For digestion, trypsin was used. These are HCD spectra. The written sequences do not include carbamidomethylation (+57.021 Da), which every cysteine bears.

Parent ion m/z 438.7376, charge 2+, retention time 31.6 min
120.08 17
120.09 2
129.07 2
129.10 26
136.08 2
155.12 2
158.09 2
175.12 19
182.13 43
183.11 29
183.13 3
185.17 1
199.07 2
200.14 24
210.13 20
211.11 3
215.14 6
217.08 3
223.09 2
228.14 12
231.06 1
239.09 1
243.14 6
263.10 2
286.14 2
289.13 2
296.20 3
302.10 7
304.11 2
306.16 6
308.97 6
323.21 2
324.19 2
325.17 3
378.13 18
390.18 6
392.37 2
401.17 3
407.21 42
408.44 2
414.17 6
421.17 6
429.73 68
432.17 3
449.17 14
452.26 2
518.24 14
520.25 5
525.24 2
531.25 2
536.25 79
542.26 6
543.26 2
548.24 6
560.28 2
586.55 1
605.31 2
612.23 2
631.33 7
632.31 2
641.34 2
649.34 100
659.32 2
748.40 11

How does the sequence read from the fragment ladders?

Given a precursor m/z of 438.7376 and a charge of 2+, the neutral mass equals 875.461 Da.

y series, C-terminal residue first, counted from water plus a proton (19.018):
y1 175.12: +156.10 = R
y2 306.16: +131.04 = M
y3 407.21: +101.05 = T
y4 536.25: +129.04 = E
y5 649.34: +113.09 = L/I
y6 748.40: +99.06 = V
The whole peptide (MH+) lies 128.07 above the last y ion, matching Q

QVIETMR is the matched peptide, and its calculated mass is 875.453 Da. The mass differences alone cannot distinguish L from I.

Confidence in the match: very high
Fragment annotation:
649.34  y5
536.25  y4
429.73  parent-H2O(2+)
407.21  y3
200.14  a2
210.13  b2-H2O
175.12  y1
518.24  y4-H2O
228.14  b2
748.40  y6
631.33  y5-H2O
243.14  internal IE
215.14  internal IE-CO
306.16  y2
390.18  y3-NH3
211.11  b2-NH3
325.17  y5(2+)
289.13  y2-NH3
158.09  y1-NH3
323.21  b3-H2O
324.19  b3-NH3
632.31  y5-NH3
452.26  b4-H2O